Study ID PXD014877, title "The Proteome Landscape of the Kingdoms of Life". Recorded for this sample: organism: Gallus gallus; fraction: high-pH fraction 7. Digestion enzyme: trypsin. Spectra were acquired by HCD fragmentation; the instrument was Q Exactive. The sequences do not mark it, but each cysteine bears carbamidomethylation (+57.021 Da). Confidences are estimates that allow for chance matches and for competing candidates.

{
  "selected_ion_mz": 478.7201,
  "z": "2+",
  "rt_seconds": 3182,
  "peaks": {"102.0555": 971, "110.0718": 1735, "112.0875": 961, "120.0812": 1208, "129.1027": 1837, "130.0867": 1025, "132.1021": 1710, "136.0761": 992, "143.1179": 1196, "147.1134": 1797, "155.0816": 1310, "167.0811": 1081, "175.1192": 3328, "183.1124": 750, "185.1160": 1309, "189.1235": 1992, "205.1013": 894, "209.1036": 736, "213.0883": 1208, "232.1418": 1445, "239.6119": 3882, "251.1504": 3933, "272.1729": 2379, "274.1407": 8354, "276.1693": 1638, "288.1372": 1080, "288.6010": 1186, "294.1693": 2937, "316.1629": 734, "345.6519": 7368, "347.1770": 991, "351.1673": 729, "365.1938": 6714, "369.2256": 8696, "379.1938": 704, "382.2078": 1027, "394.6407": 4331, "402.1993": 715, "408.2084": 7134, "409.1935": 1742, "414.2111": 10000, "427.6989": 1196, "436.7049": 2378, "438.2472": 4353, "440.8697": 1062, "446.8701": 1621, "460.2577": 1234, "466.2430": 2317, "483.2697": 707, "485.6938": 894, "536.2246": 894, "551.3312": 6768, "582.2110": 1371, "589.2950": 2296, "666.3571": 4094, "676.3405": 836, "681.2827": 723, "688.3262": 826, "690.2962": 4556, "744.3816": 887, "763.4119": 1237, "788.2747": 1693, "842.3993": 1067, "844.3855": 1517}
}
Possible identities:
1. AHDEEVSGL (prob. 70%)
2. anything else (prob. 30%)
Neutral mass: 955.426 Da
Peak labels:
189.1235  y2+
110.0718  imm H
132.1021  y1+
582.2110  b5+
102.0555  imm E
209.1036  b2+
681.2827  b6+